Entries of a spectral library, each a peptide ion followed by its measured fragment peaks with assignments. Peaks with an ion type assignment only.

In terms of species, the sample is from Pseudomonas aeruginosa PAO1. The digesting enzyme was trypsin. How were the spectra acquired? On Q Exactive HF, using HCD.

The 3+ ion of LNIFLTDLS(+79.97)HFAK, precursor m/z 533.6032
110.071 : 67 <immonium H>
120.081 : 420 <immonium F>
129.102 : 101 <y1-H2O+>
130.086 : 55 <y1-NH3+>
147.113 : 138 <y1+>
183.112 : 254 <y3++>
187.144 : 84 <internal LT-CO>
200.139 : 460 <a2+>
211.107 : 255 <b2-NH3+>
215.139 : 67 <internal LT>
218.150 : 73 <y2+>
228.134 : 999 <b2+>
233.164 : 576 <internal IF-CO>
261.159 : 383 <internal IF>
324.193 : 44 <b3-NH3+>
341.219 : 96 <b3+>
342.695 : 54 <y6-H3PO4++>
362.209 : 36 <internal FLT>
365.218 : 49 <y3+>
374.243 : 41 <internal IFL>
375.202 : 102 <internal NIF>
449.197 : 32 <y7++>
450.732 : 193 <y8-H3PO4++>
477.234 : 36 <internal FLTD>
499.720 : 161 <y8++>
502.275 : 72 <y4+>
507.273 : 222 <y9-H3PO4++>
556.262 : 206 <y9++>
571.297 : 78 <y5-H3PO4+>
580.807 : 171 <y10-H3PO4++>
620.792 : 43 <y10-H2O++>
629.796 : 271 <y10++>
637.351 : 109 <y11-H3PO4++>
669.275 : 71 <y5+>
684.382 : 169 <y6-H3PO4+>
686.338 : 94 <y11++>
694.375 : 59 <y12-H3PO4++>
782.364 : 32 <y6+>
799.409 : 272 <y7-H3PO4+>
897.386 : 111 <y7+>
900.456 : 609 <y8-H3PO4+>
980.422 : 31 <y8-H2O+>
998.433 : 205 <y8+>
1013.540 : 268 <y9-H3PO4+>
1111.516 : 131 <y9+>
1160.606 : 165 <y10-H3PO4+>
1258.589 : 63 <y10+>
Chance of being right: 99%